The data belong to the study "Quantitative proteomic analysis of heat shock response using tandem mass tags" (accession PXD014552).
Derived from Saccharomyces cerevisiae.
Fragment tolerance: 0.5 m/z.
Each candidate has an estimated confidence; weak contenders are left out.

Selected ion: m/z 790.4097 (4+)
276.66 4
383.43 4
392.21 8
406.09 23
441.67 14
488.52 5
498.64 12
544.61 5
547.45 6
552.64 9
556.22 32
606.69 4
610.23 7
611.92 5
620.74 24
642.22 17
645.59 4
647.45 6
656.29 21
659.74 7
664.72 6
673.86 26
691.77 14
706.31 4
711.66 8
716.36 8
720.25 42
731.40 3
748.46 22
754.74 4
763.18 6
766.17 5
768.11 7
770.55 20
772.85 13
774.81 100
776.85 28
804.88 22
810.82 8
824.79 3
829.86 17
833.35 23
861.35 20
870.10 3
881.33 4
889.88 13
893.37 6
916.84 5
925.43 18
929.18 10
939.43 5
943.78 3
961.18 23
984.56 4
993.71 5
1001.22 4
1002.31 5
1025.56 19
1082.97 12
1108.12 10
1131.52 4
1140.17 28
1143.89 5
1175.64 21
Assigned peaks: 276.66 (y4 2+), 406.09 (b5 2+), 498.64 (b7 2+), 556.22 (b8 2+ or y7 2+), 656.29 (b4-NH3 or b10 2+), 720.25 (b11 2+), 776.85 (b12 2+), 804.88 (y12 2+), 833.35 (b13 2+), 861.35 (y13 2+), 881.33 (b6), 889.88 (b14 2+), 925.43 (y14 2+), 1082.97 (y17 2+)
Leading candidate: (+229.16)-TVNEHANDEAQLLLVGNK(+229.16)SDM(+15.99)ETR, probability 0.99
Chemical formula: C126[13C]8H222N36[15N]2O47S | Calculated mass: 3157.6079 Da | Precursor error: +0.6 ppm | From protein: Ras-related protein SEC4 (SEC4, P07560) | Location: 117-140 | Taxon: Saccharomyces cerevisiae | Order not shown by the fragments: T1-H5, D8-A10, V15-D20, M21-R24